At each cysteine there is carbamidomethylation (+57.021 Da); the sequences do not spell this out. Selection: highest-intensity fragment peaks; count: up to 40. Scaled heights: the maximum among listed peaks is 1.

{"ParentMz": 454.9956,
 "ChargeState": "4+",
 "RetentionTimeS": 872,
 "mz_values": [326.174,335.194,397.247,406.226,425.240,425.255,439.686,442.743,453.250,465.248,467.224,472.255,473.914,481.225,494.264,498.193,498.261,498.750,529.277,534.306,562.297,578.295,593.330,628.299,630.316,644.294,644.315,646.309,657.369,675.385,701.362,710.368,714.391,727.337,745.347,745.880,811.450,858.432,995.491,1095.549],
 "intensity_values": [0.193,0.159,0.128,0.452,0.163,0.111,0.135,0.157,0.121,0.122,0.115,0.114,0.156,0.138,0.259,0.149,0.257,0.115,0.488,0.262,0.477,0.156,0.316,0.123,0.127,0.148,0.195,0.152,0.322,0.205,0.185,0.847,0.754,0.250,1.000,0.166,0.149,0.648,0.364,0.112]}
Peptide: TKPAPEVVHITN(+0.98)GHSTK, very high, 99%
PTMs: deamidation on N12
Molecular formula: C79H129N23O26
Error: +3.0 ppm
Explained intensity: 61%
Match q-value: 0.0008
Assigned peaks: 326.174 = internal PEV, 335.194 = y3, 425.240 = internal PEVV, 465.248 = internal EVVH, 467.224 = internal HITN(+0.98), 472.255 = y4, 473.914 = y13+++, 494.264 = internal PAPEV, 529.277 = y5, 562.297 = internal PEVVH, 593.330 = internal PAPEVV, 644.294 = y6, 675.385 = internal PEVVHI, 701.362 = y13-H2O++, 710.368 = y13++, 727.337 = y7-H2O, 745.347 = y7, 745.880 = y14++, 858.432 = y8, 995.491 = y9

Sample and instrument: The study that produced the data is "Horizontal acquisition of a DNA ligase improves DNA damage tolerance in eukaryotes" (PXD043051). The material is from Adineta vaga. Proteolytic enzyme: trypsin. MS/MS acquired on timsTOF Pro.